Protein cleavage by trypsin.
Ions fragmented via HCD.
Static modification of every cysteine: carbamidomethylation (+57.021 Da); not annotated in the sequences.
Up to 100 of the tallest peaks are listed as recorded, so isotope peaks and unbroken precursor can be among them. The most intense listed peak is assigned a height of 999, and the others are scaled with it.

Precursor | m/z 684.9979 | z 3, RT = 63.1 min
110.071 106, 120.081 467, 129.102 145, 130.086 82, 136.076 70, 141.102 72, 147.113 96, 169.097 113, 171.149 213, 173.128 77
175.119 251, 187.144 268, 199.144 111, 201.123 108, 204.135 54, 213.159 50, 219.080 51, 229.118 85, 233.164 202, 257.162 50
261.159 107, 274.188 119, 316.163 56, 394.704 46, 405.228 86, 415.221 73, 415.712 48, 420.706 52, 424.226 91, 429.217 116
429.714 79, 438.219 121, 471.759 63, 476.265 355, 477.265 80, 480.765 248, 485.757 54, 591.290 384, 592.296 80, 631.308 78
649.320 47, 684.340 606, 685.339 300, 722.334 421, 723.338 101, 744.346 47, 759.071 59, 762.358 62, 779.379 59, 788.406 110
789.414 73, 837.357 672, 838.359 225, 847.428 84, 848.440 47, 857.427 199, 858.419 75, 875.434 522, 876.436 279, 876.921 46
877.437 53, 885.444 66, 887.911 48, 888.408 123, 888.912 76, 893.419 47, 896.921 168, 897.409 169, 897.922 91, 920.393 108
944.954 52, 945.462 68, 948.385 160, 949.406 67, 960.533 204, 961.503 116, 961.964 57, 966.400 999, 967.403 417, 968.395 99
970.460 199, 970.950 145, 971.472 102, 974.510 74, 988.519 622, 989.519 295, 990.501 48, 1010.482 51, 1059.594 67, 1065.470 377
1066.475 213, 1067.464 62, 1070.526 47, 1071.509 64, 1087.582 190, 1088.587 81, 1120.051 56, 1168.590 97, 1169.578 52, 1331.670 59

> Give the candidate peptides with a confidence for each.
IFQRDQSLVEDMDAMVR (99%)

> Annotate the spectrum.
175.119 [y1 +R] | 274.188 [y2 +V] | 405.228 [y3 +M] | 476.265 [y4 +A] | 591.290 [y5 +D] | 722.334 [y6 +M] | 837.357 [y7 +D] | 966.400 [y8 +E] | 1065.470 [y9 +V] | 896.921 [y15²⁺] | 970.460 [y16²⁺ +F] | 261.159 [b2 +IF] | 788.406 [b6] | 394.704 [b6²⁺] | 875.434 [b7 +S] | 438.219 [b7²⁺] | 988.519 [b8 +L] | 1087.582 [b9 +V] | 1331.670 [b11 +ED] | 257.162 [y2-NH3] | 948.385 [y8-H2O] | 887.911 [y15-H2O²⁺] | 888.408 [y15-NH3²⁺] | 857.427 [b7-H2O] | 858.419 [b7-NH3] | 429.217 [b7-H2O²⁺] | 485.757 [b8-H2O²⁺] | 233.164 [a2] | 960.533 [a8] | 1059.594 [a9] | 173.128 [int(SL-CO)] | 201.123 [int(SL)] | 213.159 [int(LV)] | 229.118 [int(VE)] | 120.081 [Imm-F] | 477.265 [y4 13C] | 592.296 [y5 13C] | 723.338 [y6 13C] | 789.414 [b6 13C] | 838.359 [y7 13C] | 876.436 [b7 13C] | 877.437 [b7 13C2] | 888.912 [y15-NH3²⁺ 13C] | 967.403 [y8 13C] | 989.519 [b8 13C] | 1066.475 [y9 13C] | 1088.587 [b9 13C]

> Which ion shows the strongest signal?
Identity of m/z 966.400: y8 - the last 8 residues (EDMDAMVR), charge 1+.